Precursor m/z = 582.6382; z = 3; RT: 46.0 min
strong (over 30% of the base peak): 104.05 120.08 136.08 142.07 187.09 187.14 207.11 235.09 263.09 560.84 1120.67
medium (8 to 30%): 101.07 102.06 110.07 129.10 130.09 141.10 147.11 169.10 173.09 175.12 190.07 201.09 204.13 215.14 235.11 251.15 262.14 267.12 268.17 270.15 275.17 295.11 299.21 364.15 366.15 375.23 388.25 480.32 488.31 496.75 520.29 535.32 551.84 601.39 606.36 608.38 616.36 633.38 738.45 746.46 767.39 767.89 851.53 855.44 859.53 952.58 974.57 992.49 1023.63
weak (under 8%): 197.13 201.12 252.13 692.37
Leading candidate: MMYAEPATLHLLLDK
Est. probability: 99%
Modifications: none; Error: +2.0 ppm; Explained intensity: 63%; Cleavages seen: 11 of 14; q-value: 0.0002
Assigned peaks: imm. E 102.06 | imm. M 104.05 | imm. H 110.07 | y1-H2O+ 129.10 | y1-NH3+ 130.09 | imm. Y 136.08 | internal PA-CO 141.10 | y1+ 147.11 | internal PA 169.10 | internal AT 173.09 | internal TL-CO 187.14 | internal TL-H2O 197.13 | internal AE 201.09 | internal TL 215.14 | a2+ 235.09 | internal LH 251.15 | internal PAT-H2O 252.13 | y2+ 262.14 | b2+ 263.09 | internal MY-CO 267.12 | internal PAT 270.15 | internal MY 295.11 | internal YAE 364.15 | internal MYA 366.15 | y3+ 375.23 | y4+ 488.31 | internal PATLH 520.29 | y10-H2O++ 551.84 | y10++ 560.84 | y5+ 601.39 | y11-H2O++ 616.36 | internal PATLHL 633.38 | y6+ 738.45 | y7+ 851.53 | y8+ 952.58 | y9+ 1023.63 | y10+ 1120.67

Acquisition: Proteolysis was carried out with trypsin. Mass spectrometer used: Q Exactive.